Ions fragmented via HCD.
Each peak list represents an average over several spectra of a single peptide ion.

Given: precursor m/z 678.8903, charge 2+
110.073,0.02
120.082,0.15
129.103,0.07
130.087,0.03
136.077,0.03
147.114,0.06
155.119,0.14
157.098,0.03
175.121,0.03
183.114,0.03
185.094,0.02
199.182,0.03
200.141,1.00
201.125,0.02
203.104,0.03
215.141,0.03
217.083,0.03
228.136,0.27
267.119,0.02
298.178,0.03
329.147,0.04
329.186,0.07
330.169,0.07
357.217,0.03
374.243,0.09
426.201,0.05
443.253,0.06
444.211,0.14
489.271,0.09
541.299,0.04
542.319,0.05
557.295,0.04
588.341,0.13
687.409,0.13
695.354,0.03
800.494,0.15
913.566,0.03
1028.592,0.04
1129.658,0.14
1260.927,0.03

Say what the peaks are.
y1-H2O	129.103
y1-NH3	130.087
y1	147.114
a2	200.141
internal IT	215.141
internal TD	217.083
b2	228.136
internal VDN	329.147
b3	329.186
internal ITD	330.169
y3-NH3	357.217
y3	374.243
b4-H2O	426.201
internal ITDI	443.253
b4	444.211
y4	489.271
b5	557.295
y5	588.341
y6	687.409
y7	800.494
y8	913.566
y9	1028.592
y10	1129.658

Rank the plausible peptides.
1. (+57.02)-GITDILVVDNLK (99%)

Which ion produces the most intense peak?
Peak m/z 200.141 -> a2: the first 2 residues (GI), charge 1+, minus CO.

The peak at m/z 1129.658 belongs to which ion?
Assignment for m/z 1129.658: y10, i.e. the last 10 residues (TDILVVDNLK), charge 1+.